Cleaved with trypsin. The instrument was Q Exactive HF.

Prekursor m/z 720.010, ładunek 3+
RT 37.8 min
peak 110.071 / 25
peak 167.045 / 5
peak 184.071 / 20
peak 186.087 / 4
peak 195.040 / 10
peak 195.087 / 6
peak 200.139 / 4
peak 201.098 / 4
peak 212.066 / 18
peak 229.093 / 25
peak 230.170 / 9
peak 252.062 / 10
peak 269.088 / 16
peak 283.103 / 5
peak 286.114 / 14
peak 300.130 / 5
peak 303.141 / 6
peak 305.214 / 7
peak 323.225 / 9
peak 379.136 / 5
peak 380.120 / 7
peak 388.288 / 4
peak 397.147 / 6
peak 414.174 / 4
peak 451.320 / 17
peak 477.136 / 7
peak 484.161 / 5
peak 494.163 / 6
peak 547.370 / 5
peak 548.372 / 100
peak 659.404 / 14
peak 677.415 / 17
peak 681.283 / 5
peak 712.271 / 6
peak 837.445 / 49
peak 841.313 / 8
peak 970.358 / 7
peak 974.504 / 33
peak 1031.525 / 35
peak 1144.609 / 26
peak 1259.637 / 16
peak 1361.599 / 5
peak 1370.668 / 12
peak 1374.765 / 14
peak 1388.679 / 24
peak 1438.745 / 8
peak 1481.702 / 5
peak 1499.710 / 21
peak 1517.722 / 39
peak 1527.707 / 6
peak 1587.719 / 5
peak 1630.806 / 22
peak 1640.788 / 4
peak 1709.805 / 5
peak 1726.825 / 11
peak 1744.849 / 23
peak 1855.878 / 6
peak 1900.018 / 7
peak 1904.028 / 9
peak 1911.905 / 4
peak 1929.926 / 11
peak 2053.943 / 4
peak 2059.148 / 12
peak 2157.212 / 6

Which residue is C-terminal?
Lysine [K].

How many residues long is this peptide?
16 amino acid residues.

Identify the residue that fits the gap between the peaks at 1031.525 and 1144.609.
The peaks are 113.084 apart, matching leucine or isoleucine (L/I) with residue mass 113.084.

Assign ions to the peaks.
451.320 (y1); 548.372 (y2); 677.415 (y3); 837.445 (y4); 974.504 (y5); 1031.525 (y6); 1144.609 (y7); 1259.637 (y8); 1388.679 (y9); 1517.722 (y10); 1630.806 (y11); 1744.849 (y12); 1929.926 (y14); 229.093 (b2); 286.114 (b3); 414.174 (b4); 659.404 (y3-H2O); 1370.668 (y9-H2O); 1499.710 (y10-H2O); 1726.825 (y12-H2O); 1855.878 (y13-NH3); 1911.905 (y14-H2O); 212.066 (b2-NH3); 269.088 (b3-NH3); 397.147 (b4-NH3); 201.098 (a2); 186.087 (int. GQ); 195.087 (int. GH); 300.130 (int. NGQ); 484.161 (int. GHC[+57.0215]E); 110.071 (imm. H); 305.214 (tag ion)

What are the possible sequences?
1) NNGQNLEEDLGHC[+57.0215]EPK[+304.2071] | secure

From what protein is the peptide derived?
GrpE protein homolog 1, mitochondrial (Grpel1, P97576), residues 35 to 50.

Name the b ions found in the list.
b2, b3 and b4.